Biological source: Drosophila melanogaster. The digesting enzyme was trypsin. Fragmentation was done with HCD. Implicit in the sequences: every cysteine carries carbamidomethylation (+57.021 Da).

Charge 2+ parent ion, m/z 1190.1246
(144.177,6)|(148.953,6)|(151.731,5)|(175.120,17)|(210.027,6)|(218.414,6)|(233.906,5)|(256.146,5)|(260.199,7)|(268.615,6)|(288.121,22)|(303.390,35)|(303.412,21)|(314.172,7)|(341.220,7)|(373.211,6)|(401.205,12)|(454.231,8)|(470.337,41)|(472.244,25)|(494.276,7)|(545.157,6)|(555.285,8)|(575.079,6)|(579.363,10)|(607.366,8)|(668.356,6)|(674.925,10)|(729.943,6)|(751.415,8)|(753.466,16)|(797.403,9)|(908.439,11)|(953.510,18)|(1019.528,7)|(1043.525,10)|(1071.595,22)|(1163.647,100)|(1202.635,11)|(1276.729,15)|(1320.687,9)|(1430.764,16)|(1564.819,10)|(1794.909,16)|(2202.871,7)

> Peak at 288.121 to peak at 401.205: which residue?
The gap comes to 113.084. The residue that fits is leucine or isoleucine (L/I), residue mass 113.084.

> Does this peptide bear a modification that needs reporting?
No, nothing to report.

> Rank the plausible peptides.
SAEIAITECQLPITTGDYLKR [0.99]

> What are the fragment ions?
1163.65 y10, 472.24 b5, 288.12 b3, 953.51 y8, 175.12 y1, 1794.91 y15, 1276.73 y11, 401.21 b4, 579.36 y4, 1564.82 y13, 797.40 b8-H2O, 751.42 y6, 454.23 b5-H2O, 314.17 int. AEI, 373.21 a4